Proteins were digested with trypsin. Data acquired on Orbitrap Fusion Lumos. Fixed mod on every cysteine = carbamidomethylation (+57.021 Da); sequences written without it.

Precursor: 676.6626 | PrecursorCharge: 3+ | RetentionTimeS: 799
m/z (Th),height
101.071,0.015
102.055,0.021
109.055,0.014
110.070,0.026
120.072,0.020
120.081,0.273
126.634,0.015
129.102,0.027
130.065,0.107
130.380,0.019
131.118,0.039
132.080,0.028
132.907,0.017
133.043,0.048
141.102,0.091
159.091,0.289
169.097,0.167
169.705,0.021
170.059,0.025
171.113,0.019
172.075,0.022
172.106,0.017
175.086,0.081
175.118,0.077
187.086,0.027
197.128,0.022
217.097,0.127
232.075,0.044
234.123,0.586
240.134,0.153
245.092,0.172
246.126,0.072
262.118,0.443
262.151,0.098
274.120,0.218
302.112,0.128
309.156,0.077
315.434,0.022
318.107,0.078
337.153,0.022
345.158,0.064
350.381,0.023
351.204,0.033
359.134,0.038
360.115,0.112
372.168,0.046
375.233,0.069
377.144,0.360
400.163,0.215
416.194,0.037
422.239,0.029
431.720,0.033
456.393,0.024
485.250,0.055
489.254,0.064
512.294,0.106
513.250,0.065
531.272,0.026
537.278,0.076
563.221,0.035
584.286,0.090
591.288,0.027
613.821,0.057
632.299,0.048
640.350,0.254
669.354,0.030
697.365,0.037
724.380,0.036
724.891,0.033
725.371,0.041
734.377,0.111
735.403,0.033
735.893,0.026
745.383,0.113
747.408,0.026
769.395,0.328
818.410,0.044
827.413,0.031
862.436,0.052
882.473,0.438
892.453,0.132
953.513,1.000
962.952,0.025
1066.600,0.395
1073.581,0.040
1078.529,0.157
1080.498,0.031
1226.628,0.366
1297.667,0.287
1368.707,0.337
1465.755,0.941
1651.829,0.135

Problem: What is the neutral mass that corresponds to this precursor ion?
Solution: 2026.966 Da = 3 × (m/z − 1.00728).

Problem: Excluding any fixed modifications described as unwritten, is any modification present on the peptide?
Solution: None.

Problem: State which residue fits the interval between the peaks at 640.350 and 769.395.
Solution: The gap is 129.045, which matches glutamate (E), residue mass 129.043.

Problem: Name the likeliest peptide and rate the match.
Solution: NFDWPAACIALEQHLSR 0.99

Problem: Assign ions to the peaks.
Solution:
175.118 y1
262.151 y2
375.233 y3
512.294 y4
640.350 y5
769.395 y6
882.473 y7
953.513 y8
1066.600 y9
1226.628 y10
613.821 y10^2
1297.667 y11
1368.707 y12
1465.755 y13
1651.829 y14
262.118 b2
377.144 b3
563.221 b4
724.380 y13-18^2
245.092 b2-17
359.134 b3-18
360.115 b3-17
234.123 a2
141.102 PA-28 internal
169.097 PA internal
232.075 AC internal
240.134 PAA internal
246.126 CI-28 internal
274.120 CI internal
302.112 DW internal
345.158 ACI internal
400.163 PAAC internal
416.194 AACI internal
513.250 PAACI internal
584.286 PAACIA internal
101.071 Imm-Q
102.055 Imm-E
110.070 Imm-H
120.081 Imm-F
133.043 Imm-C(cam)
159.091 Imm-W

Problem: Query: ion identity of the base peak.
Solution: The ion y8 accounts for m/z 953.513: the last 8 residues (ALEQHLSR), charge 1+.

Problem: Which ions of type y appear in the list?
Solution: y1, y2, y3, y4, y5, y6, y7, y8, y9, y10, y11, y12, y13 and y14.